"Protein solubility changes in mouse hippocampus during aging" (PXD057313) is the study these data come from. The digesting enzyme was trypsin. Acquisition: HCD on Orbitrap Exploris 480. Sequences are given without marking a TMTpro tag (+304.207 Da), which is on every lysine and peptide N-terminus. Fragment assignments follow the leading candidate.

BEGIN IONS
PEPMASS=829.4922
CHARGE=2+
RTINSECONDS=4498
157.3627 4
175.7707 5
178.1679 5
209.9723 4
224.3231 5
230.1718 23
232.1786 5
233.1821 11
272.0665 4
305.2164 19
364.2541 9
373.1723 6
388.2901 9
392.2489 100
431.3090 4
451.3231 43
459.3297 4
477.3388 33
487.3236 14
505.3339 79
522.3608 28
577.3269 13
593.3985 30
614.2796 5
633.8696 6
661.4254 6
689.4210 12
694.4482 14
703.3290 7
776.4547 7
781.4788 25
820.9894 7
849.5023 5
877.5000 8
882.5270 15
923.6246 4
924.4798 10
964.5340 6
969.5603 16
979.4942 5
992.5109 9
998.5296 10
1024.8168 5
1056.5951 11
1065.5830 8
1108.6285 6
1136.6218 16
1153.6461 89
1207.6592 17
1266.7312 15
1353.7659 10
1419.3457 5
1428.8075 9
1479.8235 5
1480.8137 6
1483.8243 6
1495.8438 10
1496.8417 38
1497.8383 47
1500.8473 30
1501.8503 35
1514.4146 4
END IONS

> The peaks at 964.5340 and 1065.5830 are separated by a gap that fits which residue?
The gap equals 101.0490 and corresponds to threonine (T), which has a residue mass of 101.0477.

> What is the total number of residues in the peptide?
11 residues in total.

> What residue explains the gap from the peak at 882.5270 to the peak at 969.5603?
Between the peaks lies a gap of 87.0333, matching serine (S), for which the residue mass is 87.0320.

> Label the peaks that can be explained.
cleaved tag 305.2164
a1+ 364.2541
internal PSST 373.1723
b1+ 392.2489
y1+ 451.3231
a2+ 477.3388
b2-H2O+ 487.3236
b2+ 505.3339
y2+ 522.3608
y9++ 577.3269
y3+ 593.3985
y10++ 633.8696
a4+ 661.4254
b4+ 689.4210
y4+ 694.4482
b5+ 776.4547
y5+ 781.4788
a6+ 849.5023
b6+ 877.5000
y6+ 882.5270
b7+ 964.5340
y7+ 969.5603
y8+ 1056.5951
b8+ 1065.5830
a9+ 1108.6285
b9+ 1136.6218
y9+ 1153.6461
b10+ 1207.6592
y10+ 1266.7312

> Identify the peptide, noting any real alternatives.
* SLPSSTSTAAK (near certain)

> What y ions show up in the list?
y1, y2, y3, y4, y5, y6, y7, y8, y9 and y10.

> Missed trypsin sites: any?
Missed cleavages: none.

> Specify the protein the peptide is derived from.
Protein phosphatase 1 regulatory subunit 12A (Ppp1r12a, Q9DBR7), residues 585 to 595.